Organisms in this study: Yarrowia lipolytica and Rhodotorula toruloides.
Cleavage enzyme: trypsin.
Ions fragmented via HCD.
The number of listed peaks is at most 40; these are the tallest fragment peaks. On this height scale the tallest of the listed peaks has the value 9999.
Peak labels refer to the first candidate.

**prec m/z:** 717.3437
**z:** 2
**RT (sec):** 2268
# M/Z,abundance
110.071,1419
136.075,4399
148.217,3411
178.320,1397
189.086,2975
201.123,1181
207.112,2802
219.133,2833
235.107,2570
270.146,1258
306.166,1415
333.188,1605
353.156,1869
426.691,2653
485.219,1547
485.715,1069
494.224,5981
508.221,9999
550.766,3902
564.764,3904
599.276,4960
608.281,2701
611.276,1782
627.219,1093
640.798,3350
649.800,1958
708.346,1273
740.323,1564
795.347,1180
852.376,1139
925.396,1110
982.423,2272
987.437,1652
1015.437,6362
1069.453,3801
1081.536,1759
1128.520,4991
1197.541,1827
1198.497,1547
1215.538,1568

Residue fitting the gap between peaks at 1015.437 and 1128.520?
Spacing 113.083 -> leucine or isoleucine (L/I), residue mass 113.084.

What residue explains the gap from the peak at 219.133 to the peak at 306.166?
A gap of 87.033 fits serine (S), residue mass 87.032.

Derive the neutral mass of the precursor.
1432.673 Da, found by subtracting 1.00728 from the m/z and multiplying the difference by 2.

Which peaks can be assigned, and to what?
ion	m/z
y2	219.133
y3	306.166
y10	1081.536
b3	353.156
b7	795.347
b8	852.376
b8 2+	426.691
b9	1015.437
b9 2+	508.221
b10	1128.520
b10 2+	564.764
b11 2+	608.281
y2-H2O	201.123
b11-H2O	1197.541
b11-H2O 2+	599.276
b12-H2O 2+	649.800
a9	987.437
internal-ST	189.086
imm(H)	110.071
imm(Y)	136.075

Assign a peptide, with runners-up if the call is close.
- TNHFGHTGYISTV - 0.99